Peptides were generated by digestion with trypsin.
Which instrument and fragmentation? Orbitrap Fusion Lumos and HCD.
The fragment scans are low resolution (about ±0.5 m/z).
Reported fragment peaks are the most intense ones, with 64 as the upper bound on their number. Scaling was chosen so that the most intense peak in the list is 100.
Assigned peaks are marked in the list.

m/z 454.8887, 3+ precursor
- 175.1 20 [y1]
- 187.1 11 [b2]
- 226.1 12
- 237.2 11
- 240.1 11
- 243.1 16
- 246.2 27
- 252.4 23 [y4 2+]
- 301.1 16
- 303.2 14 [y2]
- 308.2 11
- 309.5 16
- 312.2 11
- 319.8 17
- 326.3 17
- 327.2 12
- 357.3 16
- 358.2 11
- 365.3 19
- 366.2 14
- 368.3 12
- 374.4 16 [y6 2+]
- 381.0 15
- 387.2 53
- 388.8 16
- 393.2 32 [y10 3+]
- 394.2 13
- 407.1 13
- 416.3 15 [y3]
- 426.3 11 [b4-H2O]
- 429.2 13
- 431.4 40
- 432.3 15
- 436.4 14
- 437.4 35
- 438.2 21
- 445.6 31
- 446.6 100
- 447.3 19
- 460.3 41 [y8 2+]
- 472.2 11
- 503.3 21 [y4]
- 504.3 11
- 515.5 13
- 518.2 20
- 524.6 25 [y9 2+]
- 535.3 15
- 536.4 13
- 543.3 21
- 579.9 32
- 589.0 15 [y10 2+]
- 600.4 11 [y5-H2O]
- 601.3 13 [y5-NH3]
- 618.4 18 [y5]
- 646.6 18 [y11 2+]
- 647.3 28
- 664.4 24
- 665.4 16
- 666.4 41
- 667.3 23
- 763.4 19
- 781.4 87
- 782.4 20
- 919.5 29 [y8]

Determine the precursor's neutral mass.
1361.644 Da, where the mass equals 3 times (m/z − 1.00728).

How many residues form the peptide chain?
Residues: 12.

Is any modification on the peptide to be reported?
None to report.

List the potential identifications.
#1 ADEKGDEDSLKR [99%]